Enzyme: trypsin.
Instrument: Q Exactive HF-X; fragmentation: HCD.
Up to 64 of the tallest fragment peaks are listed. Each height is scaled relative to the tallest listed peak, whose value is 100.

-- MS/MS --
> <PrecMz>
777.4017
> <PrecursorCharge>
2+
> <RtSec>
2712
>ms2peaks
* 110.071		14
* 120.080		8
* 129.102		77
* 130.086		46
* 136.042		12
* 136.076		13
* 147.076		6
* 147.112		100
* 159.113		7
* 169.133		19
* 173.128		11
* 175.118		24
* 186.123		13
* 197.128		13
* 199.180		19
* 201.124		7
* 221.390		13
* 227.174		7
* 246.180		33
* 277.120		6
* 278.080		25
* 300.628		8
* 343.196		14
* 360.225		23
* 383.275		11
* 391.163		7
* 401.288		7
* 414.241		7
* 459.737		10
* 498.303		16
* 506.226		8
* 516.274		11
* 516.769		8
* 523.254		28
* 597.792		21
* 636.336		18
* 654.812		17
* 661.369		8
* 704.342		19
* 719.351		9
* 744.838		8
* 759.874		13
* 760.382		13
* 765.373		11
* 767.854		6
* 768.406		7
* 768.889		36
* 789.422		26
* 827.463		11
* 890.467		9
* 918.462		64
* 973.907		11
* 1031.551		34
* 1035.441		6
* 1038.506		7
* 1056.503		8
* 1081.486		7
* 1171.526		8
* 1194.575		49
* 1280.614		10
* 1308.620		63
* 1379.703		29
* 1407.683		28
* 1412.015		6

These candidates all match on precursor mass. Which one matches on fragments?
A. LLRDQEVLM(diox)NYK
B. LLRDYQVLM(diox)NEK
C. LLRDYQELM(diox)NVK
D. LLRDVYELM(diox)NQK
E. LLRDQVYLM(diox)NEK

Candidate C. Count the b and y ions that match: 8 for A, 11 for B, 23 for C, 8 for D and 8 for E.

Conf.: 90%
What each peak is: 129.102 = y1-H2O, 130.086 = y1-NH3, 136.076 = imm. Y, 147.112 = y1, 199.180 = a2, 227.174 = b2, 246.180 = y2, 277.120 = LM(diox) internal, 278.080 = M(diox)N internal, 343.196 = y3-NH3, 360.225 = y3, 383.275 = b3, 391.163 = LM(diox)N internal, 459.737 = b7^2+, 498.303 = b4, 506.226 = y4-NH3, 516.274 = b8^2+, 523.254 = y4, 597.792 = b9^2+, 636.336 = y5, 654.812 = b10^2+, 661.369 = b5, 704.342 = b11^2+, 765.373 = y6, 768.406 = precursor-H2O^2+, 768.889 = precursor-NH3^2+, 789.422 = b6, 890.467 = a7, 918.462 = b7, 1031.551 = b8, 1056.503 = y8, 1171.526 = y9, 1194.575 = b9, 1308.620 = b10, 1407.683 = b11